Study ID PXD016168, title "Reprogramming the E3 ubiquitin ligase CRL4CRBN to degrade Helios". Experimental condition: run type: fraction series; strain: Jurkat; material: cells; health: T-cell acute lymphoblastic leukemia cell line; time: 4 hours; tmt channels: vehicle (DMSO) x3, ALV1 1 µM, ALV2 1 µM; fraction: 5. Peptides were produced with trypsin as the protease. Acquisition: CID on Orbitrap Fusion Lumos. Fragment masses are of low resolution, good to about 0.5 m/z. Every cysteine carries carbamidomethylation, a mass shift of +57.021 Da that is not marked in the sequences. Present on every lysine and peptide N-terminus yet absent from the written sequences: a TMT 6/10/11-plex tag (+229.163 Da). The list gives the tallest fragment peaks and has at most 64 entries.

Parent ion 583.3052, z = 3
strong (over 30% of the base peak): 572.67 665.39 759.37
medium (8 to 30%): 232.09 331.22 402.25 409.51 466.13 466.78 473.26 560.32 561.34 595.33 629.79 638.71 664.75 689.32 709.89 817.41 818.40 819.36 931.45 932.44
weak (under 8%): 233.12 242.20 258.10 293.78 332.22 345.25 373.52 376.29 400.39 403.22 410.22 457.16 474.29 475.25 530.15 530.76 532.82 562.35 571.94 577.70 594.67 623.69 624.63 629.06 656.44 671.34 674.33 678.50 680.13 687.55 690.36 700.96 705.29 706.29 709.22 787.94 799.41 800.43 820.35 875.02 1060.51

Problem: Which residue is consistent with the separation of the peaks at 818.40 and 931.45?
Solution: The residue mass of leucine or isoleucine (L/I) is 113.08, which matches the gap of 113.05.

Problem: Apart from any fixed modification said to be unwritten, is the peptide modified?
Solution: No modification to report.

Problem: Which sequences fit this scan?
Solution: WCELLQESAAVGR (firm, 99%)

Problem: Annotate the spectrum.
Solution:
- b11^2, 759.37
- b4, 818.40
- y4, 402.25
- y9^2 or b5^2, 466.13
- y6, 560.32
- b4 isotope, 819.36
- b8^2, 638.71
- y8^2, 409.51
- y7, 689.32
- y5, 473.26
- y2, 232.09
- y3, 331.22
- b5, 931.45
- b8-H2O^2 or b8-NH3^2, 629.79
- y8, 817.41
- b9-H2O^2, 664.75
- y4 isotope, 403.22
- y8-H2O^2, 400.39
- b3, 705.29
- y8-H2O, 799.41
- y7-H2O, 671.34

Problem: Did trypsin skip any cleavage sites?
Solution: Missed sites: 0.

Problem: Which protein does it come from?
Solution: Syntaxin-10 (STX10, O60499), residues 28 to 40.

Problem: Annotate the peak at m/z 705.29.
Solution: m/z 705.29 corresponds to b3, i.e. the first 3 residues (WCE), charge 1+.

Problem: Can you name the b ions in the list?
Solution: b3, b4, b5, b8 and b11.